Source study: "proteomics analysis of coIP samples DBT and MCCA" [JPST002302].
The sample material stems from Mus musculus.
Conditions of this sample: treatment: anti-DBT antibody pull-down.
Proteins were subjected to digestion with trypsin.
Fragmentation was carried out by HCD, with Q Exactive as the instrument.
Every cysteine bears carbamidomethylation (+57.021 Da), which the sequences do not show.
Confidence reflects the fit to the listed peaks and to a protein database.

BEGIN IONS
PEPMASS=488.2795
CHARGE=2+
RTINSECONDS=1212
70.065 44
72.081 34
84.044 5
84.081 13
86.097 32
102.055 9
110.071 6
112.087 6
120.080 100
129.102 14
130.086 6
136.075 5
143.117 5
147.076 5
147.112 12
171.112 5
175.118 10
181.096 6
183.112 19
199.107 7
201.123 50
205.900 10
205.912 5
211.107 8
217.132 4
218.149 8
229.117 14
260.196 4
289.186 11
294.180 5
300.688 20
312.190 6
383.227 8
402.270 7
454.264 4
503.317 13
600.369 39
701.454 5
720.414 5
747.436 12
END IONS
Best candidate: EVFPTLAAK
Estimated probability: 0.99
Chemical formula: C46H74N10O13; Calculated monoisotopic mass: 974.5437 Da; Precursor mass error: +0.8 ppm; Backbone bonds with an ion: 7 of 8; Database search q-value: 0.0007; Residues whose order the peaks leave open: E1-V2
Interpreted peaks: 147.112 y1 | 218.149 y2 | 289.186 y3 | 402.270 y4 | 503.317 y5 | 600.369 y6 | 300.688 y6^2+ | 747.436 y7 | 229.117 b2 | 129.102 y1-18 | 130.086 y1-17 | 211.107 b2-18 | 102.055 a1 | 201.123 a2 | 171.112 int PT-28 | 181.096 int PT-18 | 199.107 int PT | 294.180 int PTL-18 | 312.190 int PTL | 383.227 int PTLA | 454.264 int PTLAA | 70.065 imm(P) | 72.081 imm(V) | 84.044 imm(E-18) | 84.081 imm(K-17) | 86.097 imm(L/I) | 120.080 imm(F)